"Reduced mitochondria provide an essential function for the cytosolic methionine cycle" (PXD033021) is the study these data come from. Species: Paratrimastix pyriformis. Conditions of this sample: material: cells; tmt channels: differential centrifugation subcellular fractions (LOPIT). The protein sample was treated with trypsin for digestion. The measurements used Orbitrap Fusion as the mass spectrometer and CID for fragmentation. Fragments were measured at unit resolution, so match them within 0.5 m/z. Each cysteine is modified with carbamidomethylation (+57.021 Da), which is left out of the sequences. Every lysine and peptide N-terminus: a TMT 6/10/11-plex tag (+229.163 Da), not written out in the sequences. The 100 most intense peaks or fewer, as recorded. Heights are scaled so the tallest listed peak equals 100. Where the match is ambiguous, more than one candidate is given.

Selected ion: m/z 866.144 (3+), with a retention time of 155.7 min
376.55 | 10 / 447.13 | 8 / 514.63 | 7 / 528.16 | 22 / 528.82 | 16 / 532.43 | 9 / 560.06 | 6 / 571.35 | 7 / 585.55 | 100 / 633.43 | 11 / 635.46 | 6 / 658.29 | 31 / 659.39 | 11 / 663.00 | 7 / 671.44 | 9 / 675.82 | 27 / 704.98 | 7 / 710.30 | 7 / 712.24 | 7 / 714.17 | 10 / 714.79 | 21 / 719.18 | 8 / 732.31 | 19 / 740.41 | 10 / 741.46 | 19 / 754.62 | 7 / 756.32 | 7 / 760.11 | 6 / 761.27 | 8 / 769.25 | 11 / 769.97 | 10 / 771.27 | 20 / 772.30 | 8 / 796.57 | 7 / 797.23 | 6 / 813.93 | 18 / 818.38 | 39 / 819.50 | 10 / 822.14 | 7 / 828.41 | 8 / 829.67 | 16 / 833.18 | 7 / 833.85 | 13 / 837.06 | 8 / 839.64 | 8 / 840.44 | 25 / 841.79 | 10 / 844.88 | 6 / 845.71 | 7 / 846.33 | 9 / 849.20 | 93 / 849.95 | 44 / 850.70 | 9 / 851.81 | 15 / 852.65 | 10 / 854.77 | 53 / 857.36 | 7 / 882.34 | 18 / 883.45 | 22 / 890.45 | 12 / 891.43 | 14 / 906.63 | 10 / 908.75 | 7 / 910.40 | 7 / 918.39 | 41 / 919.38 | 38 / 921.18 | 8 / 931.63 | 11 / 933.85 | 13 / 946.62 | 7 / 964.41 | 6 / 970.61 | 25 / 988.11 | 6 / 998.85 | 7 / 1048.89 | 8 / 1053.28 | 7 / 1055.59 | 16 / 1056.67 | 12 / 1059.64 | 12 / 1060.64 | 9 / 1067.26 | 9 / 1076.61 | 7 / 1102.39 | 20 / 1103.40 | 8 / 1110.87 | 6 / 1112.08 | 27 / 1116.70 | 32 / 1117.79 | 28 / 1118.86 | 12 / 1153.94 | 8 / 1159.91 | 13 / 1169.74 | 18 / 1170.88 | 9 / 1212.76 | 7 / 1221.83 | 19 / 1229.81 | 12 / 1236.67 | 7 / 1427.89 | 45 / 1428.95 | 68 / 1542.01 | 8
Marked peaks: 528.16 b7++, 585.55 b8++, 658.29 y6+ or b4+, 714.79 y13++, 769.25 b12++, 771.27 b5+ or y14++, 818.38 y7+, 819.50 y7+ isotope, 833.85 b13++, 890.45 b14++ or a6+, 918.39 b6+, 931.63 y8+, 1055.59 b7+, 1056.67 b7+ isotope, 1059.64 y9+, 1060.64 y9+ isotope, 1112.08 b18++, 1116.70 y10+, 1117.79 y10+ isotope, 1169.74 b8+, 1170.88 b8+ isotope, 1229.81 y11+, 1427.89 y13+
Ranked matches: {"ALEDLFHNPTLGQLCGIIISR": "99%"}
Modifications: only the fixed ones
Calculated mass: 2595.4046 Da
Share of listed intensity explained: 35%
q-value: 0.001
Precursor neutral mass: 2595.410 Da
Termini: one end was not made by the enzyme
Order not fixed by the main ion series: A1-F6, P9-T10, C15-I18, I19-R21